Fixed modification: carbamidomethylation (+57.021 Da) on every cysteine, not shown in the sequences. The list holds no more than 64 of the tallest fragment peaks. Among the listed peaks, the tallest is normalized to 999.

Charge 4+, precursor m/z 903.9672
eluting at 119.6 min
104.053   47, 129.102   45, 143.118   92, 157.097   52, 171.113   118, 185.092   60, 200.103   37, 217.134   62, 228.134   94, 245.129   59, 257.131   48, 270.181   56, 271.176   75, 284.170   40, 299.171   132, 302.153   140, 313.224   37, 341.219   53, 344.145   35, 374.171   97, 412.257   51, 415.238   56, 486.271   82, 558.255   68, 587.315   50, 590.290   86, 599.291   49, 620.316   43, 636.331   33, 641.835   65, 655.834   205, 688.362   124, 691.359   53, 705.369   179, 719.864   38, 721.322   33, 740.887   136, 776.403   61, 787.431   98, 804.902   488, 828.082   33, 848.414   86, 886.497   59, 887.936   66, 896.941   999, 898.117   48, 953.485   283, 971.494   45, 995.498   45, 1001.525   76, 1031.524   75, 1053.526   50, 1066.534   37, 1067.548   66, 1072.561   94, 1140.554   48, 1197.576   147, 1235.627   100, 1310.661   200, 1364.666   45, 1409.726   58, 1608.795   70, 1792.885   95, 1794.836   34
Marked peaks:
  104.053 imm M
  129.102 y1-H2O
  143.118 a2
  157.097 internal GV
  171.113 b2
  185.092 internal PS
  200.103 internal AAG
  217.134 internal PF-CO
  228.134 internal AGV
  245.129 internal PF
  270.181 internal GLV
  284.170 y2
  299.171 internal VAAG
  302.153 b3
  341.219 internal GLVA
  374.171 internal PFE
  415.238 b4
  486.271 b5
  558.255 internal PSPFE
  587.315 y5
  590.290 b12-H2O^2
  599.291 b12^2
  655.834 b13^2
  688.362 y6
  705.369 b14^2
  721.322 internal PSPFEY
  740.887 b15^2
  776.403 b16^2
  787.431 y7
  848.414 y15^2
  886.497 y8
  887.936 y16-H2O^2
  896.941 y16^2
  953.485 y17^2
  1001.525 y9
  1031.524 y19^2
  1053.526 b10
  1072.561 y10
  1140.554 b11
  1197.576 b12
  1235.627 y11
  1310.661 b13
  1364.666 y12
  1409.726 b14
  1792.885 y16
Plausible peptides: {"AVMLADMAHISGLVAAGVIPSPFEYADVVTTTTHK": "almost certain, 99%"}
Modifications: none | Elemental formula: C162H258N40O49S2 | Monoisotopic mass: 3611.8368 Da | Explained intensity: 78% | Bond coverage: 23 of 34 | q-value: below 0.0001 | Protein match: Serine hydroxymethyltransferase 2, mitochondrial (SHM2, Q94C74) | Protein positions: 252-286 | Neutral mass: 3611.840 Da | Residues the ladder does not order: A1-V2, D6-I10, G17-V18, S21-F23, H34-K35

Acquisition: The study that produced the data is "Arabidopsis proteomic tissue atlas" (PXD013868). Taxonomy: Arabidopsis thaliana. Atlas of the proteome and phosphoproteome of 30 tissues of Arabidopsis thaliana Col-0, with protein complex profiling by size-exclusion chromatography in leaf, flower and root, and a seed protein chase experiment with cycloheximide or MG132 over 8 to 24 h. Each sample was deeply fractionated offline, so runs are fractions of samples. The sample: strain: Columbia-0; genotype: wild type. The digest was prepared with trypsin. Instrument: Q Exactive HF (fragmentation by HCD).